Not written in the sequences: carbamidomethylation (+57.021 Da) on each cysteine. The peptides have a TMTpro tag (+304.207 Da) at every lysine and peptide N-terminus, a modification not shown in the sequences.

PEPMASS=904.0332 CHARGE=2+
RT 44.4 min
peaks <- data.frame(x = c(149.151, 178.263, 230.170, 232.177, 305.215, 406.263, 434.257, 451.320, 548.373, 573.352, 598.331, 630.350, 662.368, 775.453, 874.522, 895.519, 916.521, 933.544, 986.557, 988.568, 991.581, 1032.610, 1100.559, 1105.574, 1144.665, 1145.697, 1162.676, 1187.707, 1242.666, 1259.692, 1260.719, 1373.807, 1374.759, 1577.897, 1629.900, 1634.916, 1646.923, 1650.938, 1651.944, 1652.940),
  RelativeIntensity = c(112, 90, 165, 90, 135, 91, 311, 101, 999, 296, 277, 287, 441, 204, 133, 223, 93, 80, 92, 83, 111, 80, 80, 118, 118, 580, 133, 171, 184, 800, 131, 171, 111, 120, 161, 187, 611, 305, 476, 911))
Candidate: EIDLVNRDPK
Conf.: 99%
Molecular formula: C67[13C]14H137N17[15N]4O24 | Calculated monoisotopic mass: 1806.0496 Da | Precursor error: +1.2 ppm | Explained intensity: 56% | Backbone bonds with an ion: 9 of 9 | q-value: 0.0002
Annotated peaks: 451.320 = y(1); 548.373 = y(2); 933.544 = y(5); 1032.610 = y(6); 1145.697 = y(7); 573.352 = y(7)++; 1260.719 = y(8); 1373.807 = y(9); 434.257 = b(1); 662.368 = b(3); 775.453 = b(4); 874.522 = b(5); 988.568 = b(6); 1144.665 = b(7); 1259.692 = b(8); 630.350 = b(8)++; 916.521 = y(5)-NH3; 1242.666 = b(8)-NH3; 406.263 = a(1); 895.519 = prec-NH3++; 305.215 = intact tag

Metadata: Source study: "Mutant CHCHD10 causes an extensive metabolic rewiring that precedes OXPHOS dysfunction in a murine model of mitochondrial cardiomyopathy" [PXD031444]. The sample is from Mus musculus. Sample conditions: material: heart. Enzyme used for proteolysis: trypsin. MS instrument: Orbitrap Fusion Lumos | fragmentation: HCD.